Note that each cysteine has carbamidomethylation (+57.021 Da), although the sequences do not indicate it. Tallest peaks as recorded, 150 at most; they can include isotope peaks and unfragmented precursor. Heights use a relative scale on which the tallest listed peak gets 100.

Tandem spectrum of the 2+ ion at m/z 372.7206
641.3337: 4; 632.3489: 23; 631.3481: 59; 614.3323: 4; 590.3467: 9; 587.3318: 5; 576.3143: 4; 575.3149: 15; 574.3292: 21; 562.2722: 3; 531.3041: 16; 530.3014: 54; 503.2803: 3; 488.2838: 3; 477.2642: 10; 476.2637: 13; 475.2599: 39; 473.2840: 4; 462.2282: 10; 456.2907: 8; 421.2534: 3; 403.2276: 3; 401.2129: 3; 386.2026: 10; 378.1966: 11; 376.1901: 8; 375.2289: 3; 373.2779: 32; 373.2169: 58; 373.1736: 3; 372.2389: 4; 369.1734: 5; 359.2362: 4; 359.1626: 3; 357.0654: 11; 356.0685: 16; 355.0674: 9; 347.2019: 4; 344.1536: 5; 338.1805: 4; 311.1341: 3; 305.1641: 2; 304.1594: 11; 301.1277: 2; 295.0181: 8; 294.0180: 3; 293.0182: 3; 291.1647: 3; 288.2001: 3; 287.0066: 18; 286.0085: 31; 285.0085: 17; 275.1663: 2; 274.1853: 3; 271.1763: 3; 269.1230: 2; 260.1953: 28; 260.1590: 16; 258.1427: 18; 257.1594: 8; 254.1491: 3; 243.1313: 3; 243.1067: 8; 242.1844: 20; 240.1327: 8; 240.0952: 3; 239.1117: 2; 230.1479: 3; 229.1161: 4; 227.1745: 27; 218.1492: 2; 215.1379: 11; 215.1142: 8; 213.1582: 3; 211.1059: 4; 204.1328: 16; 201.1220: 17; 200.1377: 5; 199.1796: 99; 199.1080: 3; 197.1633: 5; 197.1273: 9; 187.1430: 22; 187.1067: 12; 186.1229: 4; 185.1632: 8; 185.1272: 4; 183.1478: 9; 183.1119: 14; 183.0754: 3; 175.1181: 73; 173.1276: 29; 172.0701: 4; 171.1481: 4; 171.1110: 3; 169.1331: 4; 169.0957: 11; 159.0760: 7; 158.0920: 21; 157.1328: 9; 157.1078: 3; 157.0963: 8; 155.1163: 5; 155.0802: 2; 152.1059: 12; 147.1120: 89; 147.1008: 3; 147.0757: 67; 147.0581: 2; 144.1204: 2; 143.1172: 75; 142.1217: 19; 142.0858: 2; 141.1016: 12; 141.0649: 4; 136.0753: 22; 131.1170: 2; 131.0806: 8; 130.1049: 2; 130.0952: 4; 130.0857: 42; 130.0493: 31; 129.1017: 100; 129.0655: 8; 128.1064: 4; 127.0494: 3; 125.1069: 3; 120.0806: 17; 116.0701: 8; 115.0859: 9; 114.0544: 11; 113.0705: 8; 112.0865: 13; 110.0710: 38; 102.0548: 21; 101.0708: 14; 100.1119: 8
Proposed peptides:
1. LTGNAIR: good
Modifications: none | Formula: C31H57N11O10 | Calculated mass: 743.4290 Da | Precursor error: -3.1 ppm | Bonds covered: 6 of 6
Peak labels: y1 at 175.12, y2 at 288.20, y3 at 359.24, y4 at 473.28, y5 at 530.30, y6 at 631.35, b2 at 215.14, b4 at 386.20, y1-H2O at 157.11, y1-NH3 at 158.09, y2-NH3 at 271.18, b2-H2O at 197.13, b3-H2O at 254.15, b4-NH3 at 369.17, a2 at 187.14, imm R-NH3 at 112.09, y5 isotope at 531.30, y6 isotope at 632.35

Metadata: Proteolytic enzyme: trypsin. Peptides were fragmented with HCD and the spectra were recorded on Q Exactive HF.